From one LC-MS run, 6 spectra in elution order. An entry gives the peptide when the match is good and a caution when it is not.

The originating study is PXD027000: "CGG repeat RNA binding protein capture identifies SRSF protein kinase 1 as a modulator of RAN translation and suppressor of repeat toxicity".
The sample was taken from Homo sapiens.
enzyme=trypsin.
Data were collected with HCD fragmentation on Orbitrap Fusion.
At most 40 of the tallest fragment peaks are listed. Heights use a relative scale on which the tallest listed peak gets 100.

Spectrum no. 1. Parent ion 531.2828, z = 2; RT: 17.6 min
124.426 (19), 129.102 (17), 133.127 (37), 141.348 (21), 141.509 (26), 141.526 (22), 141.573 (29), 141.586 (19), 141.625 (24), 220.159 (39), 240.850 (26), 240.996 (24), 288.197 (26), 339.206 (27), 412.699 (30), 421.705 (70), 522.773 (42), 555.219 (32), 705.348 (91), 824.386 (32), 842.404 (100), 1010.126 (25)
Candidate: SK(+4)HSNSEHK(+4) (confidence 70%)
Peak identities: y(1)-H2O = 133.127, b(2) = 220.159, y(2) = 288.197, b(3)-H2O = 339.206, y(7)-H2O++ = 412.699, y(7)++ = 421.705, parent-NH3++ = 522.773, y(6) = 705.348, y(7)-H2O = 824.386, y(7) = 842.404

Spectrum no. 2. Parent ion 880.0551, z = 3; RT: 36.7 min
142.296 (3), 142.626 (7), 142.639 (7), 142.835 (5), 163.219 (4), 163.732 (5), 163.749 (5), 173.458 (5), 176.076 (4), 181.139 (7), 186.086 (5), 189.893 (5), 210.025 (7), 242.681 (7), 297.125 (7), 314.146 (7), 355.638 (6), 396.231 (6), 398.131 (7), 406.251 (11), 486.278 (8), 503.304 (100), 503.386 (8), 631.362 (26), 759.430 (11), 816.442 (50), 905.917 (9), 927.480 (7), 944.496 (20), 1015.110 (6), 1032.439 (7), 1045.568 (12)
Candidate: EDGNEEDK(+4)ENQGDETQGQQPPQR(+6) (confidence 90%)
Peak identities: y(1) = 181.139, internal-QG = 186.086, internal-QGQ = 314.146, b(4)-H2O = 398.131, y(3) = 406.251, y(4)-NH3 = 486.278, y(4) = 503.304, y(5) = 631.362, y(7) = 816.442, y(8)-NH3 = 927.480, y(8) = 944.496

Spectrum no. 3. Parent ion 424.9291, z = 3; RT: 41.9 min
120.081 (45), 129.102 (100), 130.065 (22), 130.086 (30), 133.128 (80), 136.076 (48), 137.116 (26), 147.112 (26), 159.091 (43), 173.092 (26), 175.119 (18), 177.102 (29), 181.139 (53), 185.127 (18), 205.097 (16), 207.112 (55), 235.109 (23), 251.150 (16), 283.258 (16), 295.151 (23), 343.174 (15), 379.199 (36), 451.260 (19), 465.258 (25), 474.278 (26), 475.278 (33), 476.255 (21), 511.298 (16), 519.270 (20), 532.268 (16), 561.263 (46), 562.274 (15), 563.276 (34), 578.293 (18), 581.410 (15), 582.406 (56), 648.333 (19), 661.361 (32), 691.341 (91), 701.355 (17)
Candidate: K(+4)AMENIGELK(+4)K(+4) (confidence 55%)
Peak identities: y(1)-H2O = 133.128, y(2) = 283.258, b(5)-NH3 = 561.263, b(5) = 578.293, y(5) = 582.406

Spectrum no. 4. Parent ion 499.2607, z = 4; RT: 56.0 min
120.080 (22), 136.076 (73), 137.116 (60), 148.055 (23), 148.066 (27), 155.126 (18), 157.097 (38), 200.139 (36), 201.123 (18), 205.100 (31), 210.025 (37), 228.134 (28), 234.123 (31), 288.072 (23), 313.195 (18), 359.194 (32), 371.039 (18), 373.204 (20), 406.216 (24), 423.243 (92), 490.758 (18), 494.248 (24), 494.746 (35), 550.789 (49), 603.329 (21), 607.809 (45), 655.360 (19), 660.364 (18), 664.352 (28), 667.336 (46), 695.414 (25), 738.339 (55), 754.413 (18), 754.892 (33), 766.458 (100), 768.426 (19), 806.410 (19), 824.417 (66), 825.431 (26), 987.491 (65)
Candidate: K(+8)TGQPM(ox)INLYTDR(+10)ETGK(+8) (confidence 95%)
Peak identities: immonium Y = 136.076, y(1)-H2O = 137.116, y(1) = 155.126, internal-IN-CO = 200.139, internal-IN = 228.134, y(3) = 313.195, b(4)-NH3 = 406.216, b(4) = 423.243, y(8)++ = 494.248, y(9)++ = 550.789, b(6)-CH4SO = 603.329, y(10)++ = 607.809, y(11)-H2O++ = 655.360, y(11)++ = 664.352, b(6) = 667.336, y(7)-H2O = 806.410, y(7) = 824.417, y(8) = 987.491

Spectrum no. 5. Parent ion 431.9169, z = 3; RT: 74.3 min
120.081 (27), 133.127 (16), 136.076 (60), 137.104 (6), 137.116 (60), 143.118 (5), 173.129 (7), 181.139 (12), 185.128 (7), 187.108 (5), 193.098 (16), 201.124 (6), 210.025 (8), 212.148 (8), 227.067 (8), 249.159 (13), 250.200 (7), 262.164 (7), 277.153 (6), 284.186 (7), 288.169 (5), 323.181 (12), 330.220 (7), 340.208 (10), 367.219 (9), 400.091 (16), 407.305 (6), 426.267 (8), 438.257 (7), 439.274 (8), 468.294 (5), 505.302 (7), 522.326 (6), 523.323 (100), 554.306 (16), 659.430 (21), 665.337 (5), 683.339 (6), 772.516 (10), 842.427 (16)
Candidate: FK(+8)LITEDVQGK(+8) (confidence 99%)
Peak identities: immonium F = 120.081, y(1)-H2O = 137.116, y(2) = 212.148, b(2) = 284.186, y(3)-NH3 = 323.181, y(3) = 340.208, y(4) = 439.274, y(5) = 554.306, y(6)-H2O = 665.337, y(6) = 683.339

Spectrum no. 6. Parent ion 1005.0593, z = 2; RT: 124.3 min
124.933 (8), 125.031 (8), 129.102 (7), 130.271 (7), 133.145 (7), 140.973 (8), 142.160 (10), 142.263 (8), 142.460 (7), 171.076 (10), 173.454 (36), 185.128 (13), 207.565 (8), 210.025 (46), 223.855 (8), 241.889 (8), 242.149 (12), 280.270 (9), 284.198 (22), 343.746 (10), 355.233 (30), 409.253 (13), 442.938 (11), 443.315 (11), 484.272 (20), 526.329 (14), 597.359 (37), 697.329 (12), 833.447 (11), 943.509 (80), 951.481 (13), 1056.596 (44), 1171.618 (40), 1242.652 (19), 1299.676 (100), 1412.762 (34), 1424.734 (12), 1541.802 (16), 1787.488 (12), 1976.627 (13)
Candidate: IAVALEIGADLPSNHVIDR(+6) (confidence 99%)
Peak identities: b(2) = 185.128, internal-AVA = 242.149, b(3) = 284.198, b(4) = 355.233, y(3) = 409.253, b(6) = 597.359, y(8) = 943.509, y(9) = 1056.596, y(10) = 1171.618, y(11) = 1242.652, y(12) = 1299.676, y(13) = 1412.762, y(14) = 1541.802